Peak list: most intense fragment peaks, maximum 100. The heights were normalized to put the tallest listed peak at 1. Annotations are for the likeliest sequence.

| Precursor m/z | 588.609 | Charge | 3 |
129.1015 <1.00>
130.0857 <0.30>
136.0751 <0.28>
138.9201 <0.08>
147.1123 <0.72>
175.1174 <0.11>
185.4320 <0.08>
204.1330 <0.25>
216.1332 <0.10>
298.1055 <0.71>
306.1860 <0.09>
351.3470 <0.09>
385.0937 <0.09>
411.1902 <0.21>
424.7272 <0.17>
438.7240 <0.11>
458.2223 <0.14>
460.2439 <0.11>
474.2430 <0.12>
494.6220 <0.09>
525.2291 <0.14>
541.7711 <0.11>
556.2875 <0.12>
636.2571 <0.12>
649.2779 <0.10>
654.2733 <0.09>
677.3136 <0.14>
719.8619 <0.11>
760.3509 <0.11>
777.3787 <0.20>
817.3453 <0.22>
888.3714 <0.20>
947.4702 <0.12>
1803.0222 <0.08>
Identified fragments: 129.10 (y1-H2O), 130.09 (y1-NH3), 136.08 (Imm-Y), 147.11 (y1), 298.11 (y2), 411.19 (y3), 438.72 (b7²⁺), 474.24 (b8²⁺), 525.23 (y4), 636.26 (y5-H2O), 649.28 (b5), 654.27 (y5), 677.31 (b11²⁺), 760.35 (b6-NH3), 777.38 (b6), 817.35 (y6), 888.37 (y7), 947.47 (b8)
Peptide candidates:
1) KFEEDKVAYENLC(+47.98)K (prob. 90%)
Formula: C76H118N18O28S
Intensity explained: 73%
Backbone bonds with an ion: 9 of 13
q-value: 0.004
Measured neutral mass: 1762.805 Da
Order not fixed by the main ion series: K1-D5

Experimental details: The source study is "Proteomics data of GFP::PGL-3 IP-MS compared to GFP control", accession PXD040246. The material is from Caenorhabditis elegans. Sample conditions: material: embryos; treatment: heat stress (26 °C); extract: GFP-Trap immunoprecipitation. Digest: trypsin. The instrument was Orbitrap Exploris 480, and the fragmentation method was HCD.